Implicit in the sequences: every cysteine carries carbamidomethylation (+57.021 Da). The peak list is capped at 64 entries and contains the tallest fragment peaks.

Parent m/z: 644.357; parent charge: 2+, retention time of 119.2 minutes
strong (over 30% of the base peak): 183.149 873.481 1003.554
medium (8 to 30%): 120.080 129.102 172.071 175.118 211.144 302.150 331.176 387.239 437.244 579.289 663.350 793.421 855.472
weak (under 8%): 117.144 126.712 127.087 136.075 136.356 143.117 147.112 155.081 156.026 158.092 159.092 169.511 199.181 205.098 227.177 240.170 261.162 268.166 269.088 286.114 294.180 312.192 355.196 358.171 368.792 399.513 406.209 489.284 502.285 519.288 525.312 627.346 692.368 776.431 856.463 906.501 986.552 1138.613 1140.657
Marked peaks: 147.112 y1 +K; 406.209 y3 +GW(ox); 519.288 y4 +L; 663.350 y6 +GS; 776.431 y7 +L; 873.481 y8 +P; 437.244 y8²⁺; 986.552 y9 +I; 1140.657 y11 +GP; 205.098 b2 +FG; 302.150 b3 +P; 129.102 y1-H2O; 331.176 y2-H2O; 855.472 y8-H2O; 856.463 y8-NH3; 268.166 GPI internal; 355.196 PLGS internal; 120.080 imm. F; 159.092 imm. W
Potential peptides:
1. FGPIPLGSLGW(ox)K	moderate, 75%
Precursor neutral mass: 1286.699 Da

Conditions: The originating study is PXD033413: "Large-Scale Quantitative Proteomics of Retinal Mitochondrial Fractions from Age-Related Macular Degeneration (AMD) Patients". Sampled organism(s): Homo sapiens. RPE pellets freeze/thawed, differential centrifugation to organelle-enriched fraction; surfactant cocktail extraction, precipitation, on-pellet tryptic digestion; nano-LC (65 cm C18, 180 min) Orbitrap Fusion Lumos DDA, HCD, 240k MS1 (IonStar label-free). Cleaved with trypsin. Acquisition was done on Orbitrap Fusion Lumos.